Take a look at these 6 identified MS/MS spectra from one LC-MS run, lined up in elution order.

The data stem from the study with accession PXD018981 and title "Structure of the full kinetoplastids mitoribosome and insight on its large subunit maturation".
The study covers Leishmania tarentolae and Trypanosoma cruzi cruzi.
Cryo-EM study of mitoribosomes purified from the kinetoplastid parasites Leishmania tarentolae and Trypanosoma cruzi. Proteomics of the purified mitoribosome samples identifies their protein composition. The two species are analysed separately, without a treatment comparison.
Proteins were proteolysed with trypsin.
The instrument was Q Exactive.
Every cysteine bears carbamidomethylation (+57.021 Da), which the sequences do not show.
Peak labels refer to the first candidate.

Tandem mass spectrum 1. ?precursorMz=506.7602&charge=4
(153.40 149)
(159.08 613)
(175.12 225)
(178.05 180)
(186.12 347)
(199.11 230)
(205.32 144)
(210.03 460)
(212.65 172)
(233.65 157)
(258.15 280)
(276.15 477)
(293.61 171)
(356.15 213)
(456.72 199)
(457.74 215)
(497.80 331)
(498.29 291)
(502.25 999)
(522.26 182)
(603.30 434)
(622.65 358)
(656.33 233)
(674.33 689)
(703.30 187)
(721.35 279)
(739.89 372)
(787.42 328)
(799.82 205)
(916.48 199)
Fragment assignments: 276.15 y2 +EK, 502.25 y4 +PE, 603.30 y5 +T, 674.33 y6 +A, 787.42 y7 +I, 739.89 y13 2+, 622.65 y17 3+, 159.08 b2 +SA, 258.15 y2-H2O, 656.33 y6-H2O, 186.12 GK internal, 199.11 TP internal, 356.15 PEE internal
ID: SASDGKLGYKTEIATPEEK (probable, 90%)
Stretches of unproven order: S1-A2, S3-K6, L7-E12, P16-E17, E18-K19

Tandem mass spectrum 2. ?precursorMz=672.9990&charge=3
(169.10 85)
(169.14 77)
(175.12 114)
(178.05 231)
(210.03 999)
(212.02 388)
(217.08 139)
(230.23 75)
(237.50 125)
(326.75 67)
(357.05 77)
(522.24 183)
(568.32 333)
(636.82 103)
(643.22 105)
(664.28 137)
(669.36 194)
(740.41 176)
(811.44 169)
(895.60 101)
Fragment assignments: 175.12 y1 +R, 568.32 y5, 669.36 y6 +T, 740.41 y7 +A, 811.44 y8 +A, 217.08 b2 +TD
ID: TDASSSSLSSSPVAATPQAPR (probable, 90%)
Protein's organism: Trypanosoma cruzi; Stretches of unproven order: T1-D2, A3-V13, P17-P20

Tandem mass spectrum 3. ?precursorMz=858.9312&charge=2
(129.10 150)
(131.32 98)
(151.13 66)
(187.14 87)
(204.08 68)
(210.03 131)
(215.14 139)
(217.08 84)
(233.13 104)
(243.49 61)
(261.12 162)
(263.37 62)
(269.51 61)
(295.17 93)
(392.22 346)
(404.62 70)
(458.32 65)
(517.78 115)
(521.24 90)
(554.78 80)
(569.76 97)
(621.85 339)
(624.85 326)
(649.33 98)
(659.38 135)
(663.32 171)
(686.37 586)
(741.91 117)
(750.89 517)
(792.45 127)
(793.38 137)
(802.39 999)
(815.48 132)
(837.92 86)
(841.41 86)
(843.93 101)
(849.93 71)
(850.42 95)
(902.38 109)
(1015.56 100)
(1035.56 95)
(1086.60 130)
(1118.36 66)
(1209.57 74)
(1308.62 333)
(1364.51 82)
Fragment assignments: 295.17 y2 +YL, 392.22 y3 +P, 659.38 y6 +PVA, 815.48 y7 +R, 1015.56 y9 +AE, 1086.60 y10 +A, 621.85 y11 2+ +R, 686.37 y12 2+ +E, 750.89 y13 2+ +E, 217.08 b2 +SE, 902.38 b8, 663.32 b12 2+, 793.38 b14 2+ +PY, 521.24 b9-NH3 2+, 569.76 b10-NH3 2+, 1308.62 b12-NH3, 849.93 prec-H2O 2+, 850.42 prec-NH3 2+, 233.13 PY-CO internal, 261.12 PY internal
ID: SEEERAAERPVAPYL (confident, 99%)
Stretches of unproven order: S1-E2, A7-E8, P10-A12

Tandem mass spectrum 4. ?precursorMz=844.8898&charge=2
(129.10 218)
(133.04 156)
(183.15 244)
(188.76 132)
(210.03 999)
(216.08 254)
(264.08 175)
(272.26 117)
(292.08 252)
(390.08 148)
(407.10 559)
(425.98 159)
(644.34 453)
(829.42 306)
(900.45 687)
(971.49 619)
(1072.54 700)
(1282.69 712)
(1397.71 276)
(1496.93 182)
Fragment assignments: 644.34 y6, 829.42 y8 +NA, 900.45 y9 +A, 971.49 y10 +A, 1072.54 y11 +T, 1282.69 y13 +PL, 1397.71 y14 +D, 292.08 b2 +CM, 407.10 b3 +D, 133.04 a1, 264.08 a2
ID: CMDPLTAANAPVSEGR (probable, 90%)
Stretches of unproven order: C1-M2, P4-L5, N9-A10, P11-R16

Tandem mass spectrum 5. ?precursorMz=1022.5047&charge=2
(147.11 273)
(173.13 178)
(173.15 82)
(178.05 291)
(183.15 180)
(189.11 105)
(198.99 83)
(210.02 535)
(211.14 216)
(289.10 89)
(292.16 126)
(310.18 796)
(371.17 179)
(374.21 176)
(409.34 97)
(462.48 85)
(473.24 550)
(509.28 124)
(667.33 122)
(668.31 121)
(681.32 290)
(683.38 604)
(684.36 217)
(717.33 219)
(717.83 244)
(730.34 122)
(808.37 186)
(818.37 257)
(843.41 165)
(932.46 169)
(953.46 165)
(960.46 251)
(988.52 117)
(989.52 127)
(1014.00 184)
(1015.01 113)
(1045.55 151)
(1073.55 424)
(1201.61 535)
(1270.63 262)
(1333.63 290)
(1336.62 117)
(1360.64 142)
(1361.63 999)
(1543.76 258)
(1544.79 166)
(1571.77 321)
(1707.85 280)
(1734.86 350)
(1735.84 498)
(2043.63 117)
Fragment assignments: 147.11 y1 +K, 310.18 y2 +Y, 473.24 y3 +Y, 683.38 y5 +PL, 843.41 y6 +C, 960.46 b9, 1073.55 b10 +I, 1201.61 b11 +Q, 1361.63 b12 +C, 681.32 b12 2+, 1571.77 b14 +PL, 1734.86 b15 +Y, 292.16 y2-H2O, 173.13 a2, 1045.55 a10, 1014.00 prec-NH3 2+, 183.15 PL-CO internal, 211.14 PL internal, 289.10 QC internal, 371.17 CPL internal, 374.21 PLY internal
ID: SLCTGERGVIQCPLYYK (probable, 90%)
Protein's organism: Trypanosoma cruzi; Stretches of unproven order: S1-V9, P13-L14

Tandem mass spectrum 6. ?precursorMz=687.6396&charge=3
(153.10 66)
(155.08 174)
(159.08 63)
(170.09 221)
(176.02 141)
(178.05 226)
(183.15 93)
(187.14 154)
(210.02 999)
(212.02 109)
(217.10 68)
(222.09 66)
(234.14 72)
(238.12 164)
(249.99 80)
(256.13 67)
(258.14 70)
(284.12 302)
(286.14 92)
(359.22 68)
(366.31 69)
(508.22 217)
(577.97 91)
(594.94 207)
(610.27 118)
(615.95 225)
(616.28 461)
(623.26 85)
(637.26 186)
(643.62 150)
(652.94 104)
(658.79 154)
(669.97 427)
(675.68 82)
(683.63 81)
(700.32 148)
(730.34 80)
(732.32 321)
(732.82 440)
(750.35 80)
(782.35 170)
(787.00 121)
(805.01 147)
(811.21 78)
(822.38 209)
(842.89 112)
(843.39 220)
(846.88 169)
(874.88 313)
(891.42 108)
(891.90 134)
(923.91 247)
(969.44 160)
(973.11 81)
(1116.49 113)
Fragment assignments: 234.14 y2 +SK, 508.22 y5 +GGC, 637.26 y6 +E, 822.38 y8 +GK, 969.44 y9 +F, 1116.49 y10 +M(+15.99), 623.26 y11 2+ +E, 658.79 y12 2+ +A, 732.32 y13 2+ +F, 874.88 y16 2+ +GEV, 615.95 y17 3+ +P, 217.10 y4-H2O 2+, 700.32 y13-CH4SO 2+, 842.89 y16-CH4SO 2+, 284.12 PGE internal, 286.14 GEV internal, 616.28 y17 3+ 13C, 732.82 y13 2+ 13C, 843.39 y16-CH4SO 2+ 13C
ID: GGTPGEVFAEM(+15.99)FGKEGGCSK (confident, 99%)
Stretches of unproven order: G1-T3, G5-V7, G13-K14, G16-C18, S19-K20